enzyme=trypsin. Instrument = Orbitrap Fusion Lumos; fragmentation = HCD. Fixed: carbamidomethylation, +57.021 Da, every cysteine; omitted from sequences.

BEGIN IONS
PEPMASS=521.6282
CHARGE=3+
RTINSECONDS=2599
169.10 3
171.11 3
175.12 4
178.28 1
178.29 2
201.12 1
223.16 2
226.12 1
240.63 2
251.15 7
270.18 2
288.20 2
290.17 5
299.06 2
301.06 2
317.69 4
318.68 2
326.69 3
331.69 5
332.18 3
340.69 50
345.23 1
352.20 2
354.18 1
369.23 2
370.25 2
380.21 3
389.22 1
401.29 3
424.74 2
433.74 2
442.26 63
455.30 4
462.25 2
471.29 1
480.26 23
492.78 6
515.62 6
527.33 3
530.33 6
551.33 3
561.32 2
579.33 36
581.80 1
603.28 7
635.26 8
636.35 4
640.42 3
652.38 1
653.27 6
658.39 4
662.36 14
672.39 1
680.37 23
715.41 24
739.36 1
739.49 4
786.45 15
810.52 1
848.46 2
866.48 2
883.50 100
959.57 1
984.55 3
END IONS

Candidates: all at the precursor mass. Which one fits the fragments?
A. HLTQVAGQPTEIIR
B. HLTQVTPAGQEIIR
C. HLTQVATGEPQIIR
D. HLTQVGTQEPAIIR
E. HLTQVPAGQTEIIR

Option B. Counting the matched b and y ions gives 13 for A, 23 for B, 12 for C, 14 for D and 13 for E.

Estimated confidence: 99%
Assigned peaks:
  883.50 y8
  442.26 y8 2+
  340.69 b6 2+
  579.33 b5
  715.41 y6
  480.26 b4
  680.37 b6
  786.45 y7
  662.36 b6-H2O
  251.15 b2
  492.78 y9 2+
  530.33 y4
  515.62 p-H2O 3+
  290.17 b5 2+
  331.69 b6-H2O 2+
  658.39 y5
  175.12 y1
  380.21 b7-H2O 2+
  984.55 y9
  401.29 y3
  332.18 b6-NH3 2+
  551.33 a5
  169.10 int. PA
  240.63 b4 2+
  462.25 b4-H2O
  352.20 b3
  223.16 a2
  866.48 y8-NH3
  424.74 b8 2+
  288.20 y2
  561.32 b5-H2O
  848.46 b8
  433.74 y8-NH3 2+
  354.18 int. PAGQ
  581.80 b11 2+
  201.12 int. VT
  226.12 int. PAG
  652.38 a6
  389.22 b7 2+